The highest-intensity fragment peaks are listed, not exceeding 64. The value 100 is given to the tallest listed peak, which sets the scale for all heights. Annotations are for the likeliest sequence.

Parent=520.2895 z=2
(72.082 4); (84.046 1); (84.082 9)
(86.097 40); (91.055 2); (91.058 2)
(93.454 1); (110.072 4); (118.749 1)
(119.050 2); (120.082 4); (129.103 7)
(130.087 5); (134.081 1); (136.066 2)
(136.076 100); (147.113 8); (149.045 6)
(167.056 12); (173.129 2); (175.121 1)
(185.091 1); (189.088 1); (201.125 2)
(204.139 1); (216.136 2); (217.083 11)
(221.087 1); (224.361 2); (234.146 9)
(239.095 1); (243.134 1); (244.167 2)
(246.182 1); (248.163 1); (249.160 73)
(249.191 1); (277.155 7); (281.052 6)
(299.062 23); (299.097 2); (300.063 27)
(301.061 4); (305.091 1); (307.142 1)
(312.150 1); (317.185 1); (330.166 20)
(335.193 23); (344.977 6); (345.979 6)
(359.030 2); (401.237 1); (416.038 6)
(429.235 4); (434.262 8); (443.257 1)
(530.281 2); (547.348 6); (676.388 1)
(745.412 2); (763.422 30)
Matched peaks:
- y(1), 147.113
- y(2), 234.146
- y(3), 335.193
- y(4), 434.262
- y(5), 547.348
- y(6), 676.388
- y(7), 763.422
- b(2), 277.155
- y(1)-H2O, 129.103
- y(1)-NH3, 130.087
- y(2)-H2O, 216.136
- y(3)-H2O, 317.185
- y(7)-H2O, 745.412
- a(2), 249.160
- internal IS-CO, 173.129
- internal TS, 189.088
- internal IS, 201.125
- internal SE, 217.083
- internal EL, 243.134
- internal ISE, 330.166
- internal LVTS, 401.237
- internal SELV, 429.235
- imm V, 72.082
- imm E-H2O, 84.046
- imm K-NH3, 84.082
- imm L/I, 86.097
- imm Y, 136.076
Best hit: YISELVTSK
P(correct): 0.99
Other contenders: -
Formula: C47H78N10O16
Mass error: +4.5 ppm
Source protein: PCI domain-containing protein (SMACR_04308, A0A8S9A2G9)
Taxon: Sordaria macrospora
Neutral mass: 1038.564 Da

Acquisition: The biological material was derived from Sordaria macrospora. Sample conditions: genotype: wild type; medium: SWG medium. The peptides come from proteins digested with trypsin. Fragmentation was carried out by HCD, with Q Exactive HF as the instrument.